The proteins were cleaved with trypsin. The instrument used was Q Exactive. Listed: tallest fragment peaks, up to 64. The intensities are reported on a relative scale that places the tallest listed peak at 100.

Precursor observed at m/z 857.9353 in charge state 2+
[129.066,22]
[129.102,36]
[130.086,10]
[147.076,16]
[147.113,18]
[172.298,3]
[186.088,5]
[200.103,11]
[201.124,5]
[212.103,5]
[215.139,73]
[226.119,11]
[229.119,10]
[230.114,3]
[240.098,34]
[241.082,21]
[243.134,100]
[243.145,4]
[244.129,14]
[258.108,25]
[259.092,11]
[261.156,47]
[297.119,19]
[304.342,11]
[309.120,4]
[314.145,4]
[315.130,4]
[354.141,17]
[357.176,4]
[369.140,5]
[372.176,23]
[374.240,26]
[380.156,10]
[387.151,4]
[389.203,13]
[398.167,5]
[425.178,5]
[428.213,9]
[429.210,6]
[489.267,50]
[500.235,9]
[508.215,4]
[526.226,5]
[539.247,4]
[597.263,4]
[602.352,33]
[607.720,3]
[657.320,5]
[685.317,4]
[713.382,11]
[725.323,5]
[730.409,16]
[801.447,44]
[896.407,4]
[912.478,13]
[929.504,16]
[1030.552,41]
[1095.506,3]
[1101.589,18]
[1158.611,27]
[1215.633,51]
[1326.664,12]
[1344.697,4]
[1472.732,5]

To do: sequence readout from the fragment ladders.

Given a precursor m/z of 857.9353 and a charge of 2+, the neutral mass equals 1713.856 Da.

With water plus a proton (19.018) as the starting point, the y ladder from the C-terminus reads:
y1 147.113: +128.095 = K
y2 261.156: +114.043 = N
y3 374.240: +113.084 = L/I
y4 489.267: +115.027 = D
y5 602.352: +113.085 = L/I
y6 730.409: +128.057 = Q
y7 801.447: +71.038 = A
y8 929.504: +128.057 = Q
y9 1030.552: +101.048 = T
y10 1101.589: +71.037 = A
y11 1158.611: +57.022 = G
y12 1215.633: +57.022 = G
y14 1472.732: +257.099 = a mass that would fit A + W, or C(+57.02) + P, or E + Q
Interval from the last y ion to the full peptide (MH+): 242.13 = a mass that would fit E + L/I, or K + N

b series, N-terminal residue first, counted from a proton (1.007):
b2 243.134: +242.127 = a mass that would fit E + L/I, or K + N
b3 372.176: +129.042 = E
b4 500.235: +128.059 = Q
b ion 685.317: +185.082 = a mass that would fit A + N, or G + Q

So far the sequence reads {242.127}EQGGATQAQLDLNK, with masses in place of the unread parts. Leu and Ile weigh the same, so both are written L.

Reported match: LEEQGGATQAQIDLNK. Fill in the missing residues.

242.127 Da is LE, whose residues add up to 242.127.
Total: 1713.853 Da calculated, 1713.856 Da from the precursor.

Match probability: 0.99
Peak annotations: 147.113 y1, 261.156 y2, 374.240 y3, 489.267 y4, 602.352 y5, 730.409 y6, 801.447 y7, 929.504 y8, 1030.552 y9, 1101.589 y10, 1158.611 y11, 1215.633 y12, 1472.732 y14, 243.134 b2, 372.176 b3, 500.235 b4, 685.317 b7, 129.102 y1-H2O, 130.086 y1-NH3, 243.145 y2-H2O, 244.129 y2-NH3, 713.382 y6-NH3, 912.478 y8-NH3, 1326.664 y13-NH3, 539.247 b5-H2O, 896.407 b9-H2O, 1095.506 b11-H2O, 215.139 a2, 657.320 a7, 129.066 int. GA, 186.088 int. QG, 200.103 int. QA, 201.124 int. ID-CO, 212.103 int. TQ-H2O, 229.119 int. ID, 230.114 int. TQ, 240.098 int. EQ-H2O, 241.082 int. EE-H2O, 258.108 int. EQ, 259.092 int. EE, 297.119 int. EQG-H2O, 314.145 int. QGGA, 315.130 int. EQG, 357.176 int. QID, 369.140 int. EEQ-H2O, 387.151 int. EEQ, 428.213 int. AQID, 429.210 int. TQAQ